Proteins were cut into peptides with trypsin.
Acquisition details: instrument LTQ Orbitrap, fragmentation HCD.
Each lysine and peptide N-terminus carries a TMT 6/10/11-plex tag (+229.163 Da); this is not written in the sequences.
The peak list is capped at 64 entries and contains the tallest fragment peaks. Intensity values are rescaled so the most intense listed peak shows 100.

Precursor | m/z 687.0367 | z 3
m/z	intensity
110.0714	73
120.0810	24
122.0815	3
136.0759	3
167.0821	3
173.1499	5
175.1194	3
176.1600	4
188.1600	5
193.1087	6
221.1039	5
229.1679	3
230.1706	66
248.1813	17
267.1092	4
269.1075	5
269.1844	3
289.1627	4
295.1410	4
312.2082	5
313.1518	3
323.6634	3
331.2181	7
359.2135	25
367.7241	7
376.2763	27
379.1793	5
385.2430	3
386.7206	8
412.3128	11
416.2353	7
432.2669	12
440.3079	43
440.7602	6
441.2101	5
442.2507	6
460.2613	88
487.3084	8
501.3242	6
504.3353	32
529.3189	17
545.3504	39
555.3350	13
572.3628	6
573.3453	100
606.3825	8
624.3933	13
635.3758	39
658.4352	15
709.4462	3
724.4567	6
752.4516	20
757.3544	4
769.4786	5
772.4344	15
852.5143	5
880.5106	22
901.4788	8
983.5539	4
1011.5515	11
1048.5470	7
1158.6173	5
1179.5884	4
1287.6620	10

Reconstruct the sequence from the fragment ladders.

In neutral form, the 3+ precursor at m/z 687.0367 has a mass of 2058.088 Da.

For the y series, read from the C-terminus and start from water plus a proton (19.018):
y1 376.2763: +357.2585 = K(+229.16)
y2 504.3353: +128.0590 = Q
y3 635.3758: +131.0405 = M
y4 772.4344: +137.0586 = H
y5 901.4788: +129.0444 = E
y6 1048.5470: +147.0682 = F
y7 1179.5884: +131.0414 = M
Last y -> MH+ (whole peptide): 879.51 = an unresolved gap

b series from the N-terminal end, starting value H+ (1.007):
b2 440.3079: +439.3006 = possibly L/I + P, after taking off the terminal +229.16
b4 624.3933: +184.0854 = possibly P + S
b5 752.4516: +128.0583 = Q
b6 880.5106: +128.0590 = Q
b7 1011.5515: +131.0409 = M
b8 1158.6173: +147.0658 = F
b9 1287.6620: +129.0447 = E

Reading, N- to C-terminus: [439.3006 Da][184.0854 Da]QQMFEHMQK (unresolved stretches are given as masses).

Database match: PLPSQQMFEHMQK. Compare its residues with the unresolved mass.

439.3006 = [TMT6plex]-PL (calculated 439.300)
184.0854 = PS (calculated 184.085)
Calculated mass 2058.080 Da; observed 2058.088 Da.

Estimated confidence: 99%
Marked peaks:
376.2763 y1 +K
504.3353 y2 +Q
635.3758 y3 +M
772.4344 y4 +H
386.7206 y4^2
901.4788 y5 +E
1048.5470 y6 +F
1179.5884 y7 +M
440.3079 b2 +PL
624.3933 b4 +PS
752.4516 b5 +Q
880.5106 b6 +Q
1011.5515 b7 +M
1158.6173 b8 +F
1287.6620 b9 +E
487.3084 y2-NH3
606.3825 b4-H2O
412.3128 a2
724.4567 a5
852.5143 a6
983.5539 a7
267.1092 internal-EH
269.1075 internal-HM
295.1410 internal-PSQ-H2O
313.1518 internal-PSQ
441.2101 internal-PSQQ
110.0714 immonium H
120.0810 immonium F
230.1706 whole tag